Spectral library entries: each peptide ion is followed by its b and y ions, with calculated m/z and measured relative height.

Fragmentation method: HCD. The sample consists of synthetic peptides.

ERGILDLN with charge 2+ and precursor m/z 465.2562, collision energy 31
133.06 21 y1
246.14 1 y2
286.15 3 b2
343.17 2 b3
456.26 11 b4
569.34 14 b5
684.37 100 b6
797.45 16 b7

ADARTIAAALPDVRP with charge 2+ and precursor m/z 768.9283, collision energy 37
116.07 4 y1
187.07 2 b2
258.11 1 b3
272.17 3 y2
371.24 100 y3
414.21 3 b4
583.32 4 y5
675.90 46 y13²⁺
696.40 2 y6
711.40 4 b14²⁺
767.44 3 y7
770.42 2 b8
838.48 5 y8
841.45 5 b9
909.52 9 y9
954.54 5 b10
1022.60 3 y10
1123.65 5 y11
1166.62 28 b12

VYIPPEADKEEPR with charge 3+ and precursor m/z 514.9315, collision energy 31
175.12 2 y1
263.14 25 b2
272.17 14 y2
401.21 2 y3
487.23 1 y8²⁺
530.26 1 y4
535.76 20 y9²⁺
584.29 100 y10²⁺
640.83 8 y11²⁺
658.35 3 y5
773.38 1 y6
844.42 2 y7
973.46 2 y8
1070.51 10 y9
1167.56 1 y10

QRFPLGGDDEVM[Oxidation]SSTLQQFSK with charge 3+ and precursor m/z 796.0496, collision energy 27
147.11 18 y1
234.14 28 y2
285.17 9 b2
381.21 26 y3
432.24 18 b3
493.74 13 b9²⁺
509.27 25 y4
558.26 60 b10²⁺
586.78 24 y10²⁺
607.79 45 b11²⁺
636.32 24 y11²⁺
637.33 41 y5
642.37 27 b5
681.31 35 b12²⁺
699.39 12 b6
724.83 8 b13²⁺
750.41 33 y6
756.42 9 b7
758.35 5 y13²⁺
768.34 7 b14²⁺
851.46 50 y7
871.44 15 b8
872.89 7 y16²⁺
938.49 51 y8
977.96 9 y18²⁺
986.47 21 b9
1003.47 8 b18²⁺
1025.53 100 y9
1115.51 57 b10
1172.56 73 y10
1214.58 31 b11
1271.63 8 y11

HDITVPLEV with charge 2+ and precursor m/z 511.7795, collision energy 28
118.09 14 y1
247.13 10 y2
253.09 9 b2
332.18 28 b6²⁺
360.21 2 y3
366.18 8 b3
388.72 2 b7²⁺
457.27 18 y4
467.22 10 b4
566.29 100 b5
663.35 3 b6
776.43 31 b7
905.47 12 b8

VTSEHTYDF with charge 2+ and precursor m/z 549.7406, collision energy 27
166.09 60 y1
201.12 51 b2
281.11 36 y2
449.68 3 y7²⁺
467.20 12 b8²⁺
500.21 6 y8²⁺
545.22 2 y4
554.26 7 b5
655.30 11 b6
682.28 14 y5
811.33 6 y6
818.37 17 b7
898.36 100 y7
933.39 65 b8
999.41 75 y8

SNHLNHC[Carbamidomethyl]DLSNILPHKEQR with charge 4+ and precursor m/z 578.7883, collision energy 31
175.12 5 y1
202.08 13 b2
303.18 18 y2
339.14 13 b3
349.19 11 y5²⁺
352.17 9 b6²⁺
397.72 43 y6²⁺
452.23 5 b4
454.26 5 y7²⁺
489.70 25 b8²⁺
546.24 18 b9²⁺
560.32 25 y4
566.27 9 b5
567.82 5 y9²⁺
582.96 6 y14³⁺
589.75 10 b10²⁺
611.34 19 y10²⁺
620.98 4 y15³⁺
646.78 41 b11²⁺
658.67 6 y16³⁺
667.88 13 y11²⁺
697.37 17 y5
703.33 20 b6
704.36 13 y17³⁺
725.39 14 y12²⁺
794.43 100 y6
805.41 11 y13²⁺
907.51 9 y7
1091.47 1 b9

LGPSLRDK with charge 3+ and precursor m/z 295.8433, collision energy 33
147.11 5 y1
171.11 4 b2
262.14 7 y2
309.68 3 y5²⁺
358.21 9 y6²⁺
386.72 2 y7²⁺
418.24 10 y3
531.32 19 y4
618.36 100 y5
715.41 2 y6

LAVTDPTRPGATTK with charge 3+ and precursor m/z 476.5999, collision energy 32
147.11 14 y1
185.13 38 b2
248.16 13 y2
284.20 3 b3
349.21 3 y3
464.76 100 y9²⁺
476.27 7 b9²⁺
522.28 18 y10²⁺
572.80 54 y11²⁺
574.32 10 y6
622.34 45 y12²⁺
657.85 27 y13²⁺
831.47 3 y8
928.52 46 y9
1043.55 13 y10
1144.60 12 y11

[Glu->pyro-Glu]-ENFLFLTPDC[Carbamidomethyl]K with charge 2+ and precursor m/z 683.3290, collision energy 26
147.11 3 y1
307.14 21 y2
373.15 76 b3
422.17 6 y3
440.72 1 y7²⁺
486.23 100 b4
497.26 1 y8²⁺
519.22 89 y4
620.27 90 y5
633.30 46 b5
733.35 65 y6
746.39 8 b6
847.43 9 b7
880.42 63 y7
993.51 8 y8

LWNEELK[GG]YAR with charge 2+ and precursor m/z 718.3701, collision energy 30
175.12 8 y1
246.16 9 y2
300.17 31 b2
409.22 19 y3
414.21 6 b3
511.77 2 y7²⁺
543.26 3 b4
568.79 6 y8²⁺
651.36 22 y4
661.83 9 y9²⁺
672.30 3 b5
764.44 26 y5
893.48 32 y6
1022.53 32 y7
1027.52 1 b7
1136.57 100 y8
1190.58 1 b8
1322.65 5 y9